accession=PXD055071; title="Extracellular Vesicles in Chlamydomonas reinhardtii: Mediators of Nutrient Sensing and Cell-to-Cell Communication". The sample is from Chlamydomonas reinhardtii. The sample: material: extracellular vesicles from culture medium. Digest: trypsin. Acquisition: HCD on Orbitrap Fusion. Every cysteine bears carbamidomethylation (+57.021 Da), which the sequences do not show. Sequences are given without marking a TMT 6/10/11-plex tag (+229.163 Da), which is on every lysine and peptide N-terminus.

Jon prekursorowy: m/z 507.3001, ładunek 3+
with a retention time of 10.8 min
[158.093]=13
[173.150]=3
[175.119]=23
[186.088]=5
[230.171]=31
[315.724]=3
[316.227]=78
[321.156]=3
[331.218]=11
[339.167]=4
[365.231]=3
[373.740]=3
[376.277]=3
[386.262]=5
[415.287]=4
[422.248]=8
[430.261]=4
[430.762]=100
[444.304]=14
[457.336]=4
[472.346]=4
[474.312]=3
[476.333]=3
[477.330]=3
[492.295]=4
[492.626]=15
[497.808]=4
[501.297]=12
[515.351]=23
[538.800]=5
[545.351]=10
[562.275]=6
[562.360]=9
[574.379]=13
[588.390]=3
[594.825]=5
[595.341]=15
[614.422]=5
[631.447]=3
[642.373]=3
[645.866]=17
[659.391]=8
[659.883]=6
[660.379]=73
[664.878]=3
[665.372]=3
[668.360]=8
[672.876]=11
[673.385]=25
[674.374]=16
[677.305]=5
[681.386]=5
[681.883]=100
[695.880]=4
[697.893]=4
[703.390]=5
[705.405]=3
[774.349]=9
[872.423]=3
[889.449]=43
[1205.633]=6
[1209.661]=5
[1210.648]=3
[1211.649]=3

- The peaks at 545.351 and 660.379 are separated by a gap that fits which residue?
  The peaks are 115.028 apart, matching aspartate (D) with residue mass 115.027.

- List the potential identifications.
  TLTDNDVKR
Reliability: confident, 99%

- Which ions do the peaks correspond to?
  158.093 [y1-17]; 175.119 [y1]; 230.171 [intact tag]; 316.227 [y3^2+]; 331.218 [b1]; 365.231 [y4-17^2+]; 373.740 [y4^2+]; 422.248 [y5-17^2+]; 430.762 [y5^2+]; 444.304 [b2]; 457.336 [internal VK]; 501.297 [prec-18^3+]; 515.351 [y2-17]; 538.800 [y7^2+]; 545.351 [b3]; 595.341 [y8^2+]; 614.422 [y3-17]; 631.447 [y3]; 642.373 [b4-18]; 660.379 [b4]; 664.878 [b8-17^2+]; 673.385 [b8^2+]; 872.423 [b6-17]; 889.449 [b6]

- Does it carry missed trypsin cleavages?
  Yes, 1; the enzyme did not cut after K8.

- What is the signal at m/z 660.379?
  Identity of m/z 660.379: b4 - the first 4 residues (TLTD), charge 1+.

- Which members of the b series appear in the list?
  b1, b2, b3, b4, b6 and b8.

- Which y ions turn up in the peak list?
  y1, y3, y4, y5, y7 and y8.